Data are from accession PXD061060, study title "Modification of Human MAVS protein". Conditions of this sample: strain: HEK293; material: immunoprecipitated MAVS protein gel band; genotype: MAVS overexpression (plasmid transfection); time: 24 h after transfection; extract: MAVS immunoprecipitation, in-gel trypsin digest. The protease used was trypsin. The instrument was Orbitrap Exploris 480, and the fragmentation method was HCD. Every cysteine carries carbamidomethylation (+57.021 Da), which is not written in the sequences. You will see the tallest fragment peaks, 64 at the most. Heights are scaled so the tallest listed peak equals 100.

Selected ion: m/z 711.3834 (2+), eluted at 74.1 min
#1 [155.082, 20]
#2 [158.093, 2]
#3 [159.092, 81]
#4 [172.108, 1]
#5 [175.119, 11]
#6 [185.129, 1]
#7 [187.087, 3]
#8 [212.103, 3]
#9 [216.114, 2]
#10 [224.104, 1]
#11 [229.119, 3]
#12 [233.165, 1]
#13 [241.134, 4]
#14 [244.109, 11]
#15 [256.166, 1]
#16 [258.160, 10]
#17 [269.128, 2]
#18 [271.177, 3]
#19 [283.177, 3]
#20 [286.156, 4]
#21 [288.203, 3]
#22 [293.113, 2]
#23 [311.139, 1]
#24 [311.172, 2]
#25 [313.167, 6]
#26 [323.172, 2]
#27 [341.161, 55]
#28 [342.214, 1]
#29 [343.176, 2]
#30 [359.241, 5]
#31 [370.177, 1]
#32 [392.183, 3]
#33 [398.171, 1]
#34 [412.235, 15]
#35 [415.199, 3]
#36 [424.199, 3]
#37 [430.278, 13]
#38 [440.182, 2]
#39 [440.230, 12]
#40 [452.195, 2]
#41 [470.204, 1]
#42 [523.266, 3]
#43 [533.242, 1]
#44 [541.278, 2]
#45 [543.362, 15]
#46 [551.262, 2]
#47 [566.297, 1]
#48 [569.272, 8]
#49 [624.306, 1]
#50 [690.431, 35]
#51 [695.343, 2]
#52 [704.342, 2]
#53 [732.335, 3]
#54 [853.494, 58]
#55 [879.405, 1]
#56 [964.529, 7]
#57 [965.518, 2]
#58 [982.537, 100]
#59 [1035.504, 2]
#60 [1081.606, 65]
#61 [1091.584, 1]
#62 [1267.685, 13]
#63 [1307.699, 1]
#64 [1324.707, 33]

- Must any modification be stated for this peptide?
  No, there is none to report.

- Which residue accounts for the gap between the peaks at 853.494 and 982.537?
  The spacing of 129.043 matches glutamate (E), whose residue mass is 129.043.

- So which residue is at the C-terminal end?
  Arginine, symbol R.

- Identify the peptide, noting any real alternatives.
  PGWVEYFIAALR (very high, 99%)

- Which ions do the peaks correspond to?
  982.54 (y8); 159.09 (W immonium); 1081.61 (y9); 853.49 (y7); 341.16 (b3); 690.43 (y6); 1324.71 (y11); 155.08 (b2); 543.36 (y5); 412.24 (a4); 1267.69 (y10); 430.28 (y4); 440.23 (b4); 175.12 (y1); 244.11 (internal GW); 258.16 (internal WV-CO); 569.27 (b5); 964.53 (y8-H2O); 313.17 (a3); 359.24 (y3); 286.16 (internal WV); 271.18 (y2-NH3); 732.34 (b6); 229.12 (internal VE); 392.18 (internal VEY); 288.20 (y2); 415.20 (internal WVE); 965.52 (y8-NH3); 216.11 (internal GW-CO); 440.18 (internal EYF); 541.28 (a5); 343.18 (internal GWV); 158.09 (y1-NH3); 293.11 (internal EY); 551.26 (b5-H2O); 704.34 (a6); 185.13 (internal IA); 342.21 (y3-NH3); 256.17 (internal IAA); 879.41 (b7); 311.14 (internal YF)

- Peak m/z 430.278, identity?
  The identity of the m/z 430.278 peak is y4: the last 4 residues (AALR), charge 1+.

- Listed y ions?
  y1, y2, y3, y4, y5, y6, y7, y8, y9, y10 and y11.

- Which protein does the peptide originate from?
  Mitochondrial antiviral-signaling protein (MAVS, Q7Z434), residues 66 to 77.